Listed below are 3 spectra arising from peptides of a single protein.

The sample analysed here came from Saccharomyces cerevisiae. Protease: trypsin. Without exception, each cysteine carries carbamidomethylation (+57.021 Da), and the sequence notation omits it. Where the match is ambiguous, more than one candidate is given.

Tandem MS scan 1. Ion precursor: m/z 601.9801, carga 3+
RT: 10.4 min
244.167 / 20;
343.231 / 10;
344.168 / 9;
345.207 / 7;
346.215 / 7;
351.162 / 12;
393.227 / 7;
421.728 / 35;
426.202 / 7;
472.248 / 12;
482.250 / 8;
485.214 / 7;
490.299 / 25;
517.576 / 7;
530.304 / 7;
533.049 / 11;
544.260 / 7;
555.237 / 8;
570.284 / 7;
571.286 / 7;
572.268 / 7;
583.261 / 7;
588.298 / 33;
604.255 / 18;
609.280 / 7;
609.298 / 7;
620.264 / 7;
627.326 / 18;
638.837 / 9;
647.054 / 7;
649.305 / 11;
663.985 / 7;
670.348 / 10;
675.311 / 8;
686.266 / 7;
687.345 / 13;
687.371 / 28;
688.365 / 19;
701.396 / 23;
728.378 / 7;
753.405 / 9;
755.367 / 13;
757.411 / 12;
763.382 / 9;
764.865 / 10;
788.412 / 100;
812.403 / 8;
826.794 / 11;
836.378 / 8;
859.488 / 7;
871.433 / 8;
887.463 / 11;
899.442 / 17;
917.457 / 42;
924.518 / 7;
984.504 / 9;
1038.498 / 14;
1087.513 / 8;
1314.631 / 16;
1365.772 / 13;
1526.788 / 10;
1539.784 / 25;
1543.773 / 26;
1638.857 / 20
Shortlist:
- FLKTPNWETVNETPK - firm, 99%
Peak annotations: 788.412 -> y7 | 917.457 -> y8 | 588.298 -> y5 | 687.371 -> y6 | 1543.773 -> y13 | 490.299 -> b4 | 701.396 -> b6 | 244.167 -> y2 | 1638.857 -> y14-18 | 899.442 -> y8-18 | 1314.631 -> y11 | 649.305 -> y11-17^2+ | 887.463 -> b7 | 343.231 -> internal LKT | 670.348 -> y6-17 | 763.382 -> y13-18^2+ | 345.207 -> y3 | 570.284 -> y5-18 | 609.298 -> y10^2+

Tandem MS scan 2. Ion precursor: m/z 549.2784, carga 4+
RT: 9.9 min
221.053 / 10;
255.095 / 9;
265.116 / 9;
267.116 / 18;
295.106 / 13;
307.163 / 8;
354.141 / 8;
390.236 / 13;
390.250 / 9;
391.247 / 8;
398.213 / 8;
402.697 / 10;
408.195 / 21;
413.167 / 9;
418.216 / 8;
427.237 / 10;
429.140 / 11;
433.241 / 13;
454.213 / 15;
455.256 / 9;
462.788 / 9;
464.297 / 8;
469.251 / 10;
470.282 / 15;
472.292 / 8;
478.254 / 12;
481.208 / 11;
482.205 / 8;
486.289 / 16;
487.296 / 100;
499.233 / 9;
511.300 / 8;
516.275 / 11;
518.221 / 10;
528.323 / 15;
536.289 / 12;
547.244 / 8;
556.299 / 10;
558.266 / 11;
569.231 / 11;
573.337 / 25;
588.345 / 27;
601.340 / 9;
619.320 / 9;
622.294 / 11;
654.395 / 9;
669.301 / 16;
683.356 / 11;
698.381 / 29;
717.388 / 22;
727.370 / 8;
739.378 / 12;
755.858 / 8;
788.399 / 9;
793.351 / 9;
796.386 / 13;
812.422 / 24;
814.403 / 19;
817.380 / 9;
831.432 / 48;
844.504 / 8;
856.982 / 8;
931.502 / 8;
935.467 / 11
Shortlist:
- M[+15.9949]FLKTPNWETVNETPKSR - firm, 99%
Peak annotations: 487.296 -> y4 | 831.432 -> y7 | 588.345 -> y5 | 573.337 -> b5-64 | 717.388 -> y6 | 408.195 -> b3 | 814.403 -> y7-17 | 267.116 -> a2 | 295.106 -> b2 | 536.289 -> b4 | 516.275 -> y9^2+ | 619.320 -> b5-18 | 390.250 -> y3 | 472.292 -> b4-64

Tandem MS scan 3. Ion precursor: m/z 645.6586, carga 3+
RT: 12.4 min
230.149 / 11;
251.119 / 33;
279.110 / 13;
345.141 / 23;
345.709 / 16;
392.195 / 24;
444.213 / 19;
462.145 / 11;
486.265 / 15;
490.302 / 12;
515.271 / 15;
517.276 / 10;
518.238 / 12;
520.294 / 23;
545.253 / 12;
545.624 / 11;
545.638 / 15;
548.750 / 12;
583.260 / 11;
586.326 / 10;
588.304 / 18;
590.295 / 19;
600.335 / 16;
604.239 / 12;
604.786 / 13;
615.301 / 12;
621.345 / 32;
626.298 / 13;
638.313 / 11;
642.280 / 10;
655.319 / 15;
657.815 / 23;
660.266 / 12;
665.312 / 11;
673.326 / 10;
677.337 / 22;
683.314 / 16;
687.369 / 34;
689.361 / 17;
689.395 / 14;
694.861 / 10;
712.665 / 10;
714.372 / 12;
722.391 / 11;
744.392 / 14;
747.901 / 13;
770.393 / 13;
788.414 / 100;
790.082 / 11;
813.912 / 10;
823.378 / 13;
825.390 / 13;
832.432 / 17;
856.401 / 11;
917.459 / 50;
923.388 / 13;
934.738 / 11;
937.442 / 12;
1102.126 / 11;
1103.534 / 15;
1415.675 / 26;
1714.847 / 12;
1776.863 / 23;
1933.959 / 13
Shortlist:
- MFLKTPNWETVNETPK - firm, 99%
Peak annotations: 788.414 -> y7 | 917.459 -> y8 | 687.369 -> y6 | 251.119 -> a2 | 621.345 -> b5 | 1415.675 -> y12 | 392.195 -> b3 | 520.294 -> b4 | 657.815 -> y11^2+ | 345.141 -> internal NET | 588.304 -> y5 | 832.432 -> b7 | 1103.534 -> y9 | 770.393 -> y7-18 | 490.302 -> internal FLKT

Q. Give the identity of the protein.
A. Protein SRL3 (SRL3, P36167).

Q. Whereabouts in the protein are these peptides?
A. MFLKTPNWETVNETPK (1-16), MFLKTPNWETVNETPKSR (1-18), FLKTPNWETVNETPK (2-16).

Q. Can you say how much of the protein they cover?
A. The coverage comes to 18 of 246 residues, or 7%.